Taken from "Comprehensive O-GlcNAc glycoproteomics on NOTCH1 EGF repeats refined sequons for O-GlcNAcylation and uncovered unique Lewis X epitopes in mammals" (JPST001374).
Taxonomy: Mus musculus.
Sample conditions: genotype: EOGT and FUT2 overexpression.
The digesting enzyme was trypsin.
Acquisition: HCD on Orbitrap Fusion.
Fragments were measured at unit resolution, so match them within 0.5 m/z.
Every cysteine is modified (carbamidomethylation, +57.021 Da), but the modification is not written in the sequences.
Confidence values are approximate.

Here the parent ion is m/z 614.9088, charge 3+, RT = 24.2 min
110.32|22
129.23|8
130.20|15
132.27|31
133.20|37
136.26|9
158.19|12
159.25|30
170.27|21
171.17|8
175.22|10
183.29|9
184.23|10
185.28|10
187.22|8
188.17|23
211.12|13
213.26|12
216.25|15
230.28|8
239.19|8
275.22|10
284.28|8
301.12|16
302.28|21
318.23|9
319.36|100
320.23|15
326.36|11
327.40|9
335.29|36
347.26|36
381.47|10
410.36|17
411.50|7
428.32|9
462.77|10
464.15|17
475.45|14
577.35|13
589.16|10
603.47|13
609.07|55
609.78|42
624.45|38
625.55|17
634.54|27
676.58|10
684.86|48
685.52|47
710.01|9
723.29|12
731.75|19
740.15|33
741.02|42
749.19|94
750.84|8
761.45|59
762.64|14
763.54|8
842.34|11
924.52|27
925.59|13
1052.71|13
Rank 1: CWQTNTQYHCECR 99%
Mods: only the fixed ones; Molecular formula: C74H107N25O25S3; Precursor mass error: +0.7 ppm; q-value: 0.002; Source protein: Neurogenic locus notch homolog protein 1 (Notch1, Q01705); Protein positions: 1074-1086; Organism: Mus musculus; Observed mass: 1841.705 Da; Residues whose order the peaks leave open: C1-W2, T6-Q7, C10-E11
Explained peaks: 319.36: a(2) | 749.19: y(11)^2+ | 761.45: y(5) | 609.07: parent-H2O^3+ | 684.86: y(10)^2+ | 624.45: y(4) | 133.20: a(1) | 335.29: y(2) | 347.26: b(2) | 159.25: W immonium | 634.54: y(9)^2+ | 924.52: y(6) | 110.32: H immonium | 625.55: y(4) 13C | 762.64: y(5) 13C | 475.45: b(3) | 577.35: y(8)^2+ | 925.59: y(6) 13C | 158.19: y(1)-NH3 | 175.22: y(1) | 462.77: y(6)^2+ | 381.47: y(5)^2+ | 318.23: y(2)-NH3 | 136.26: Y immonium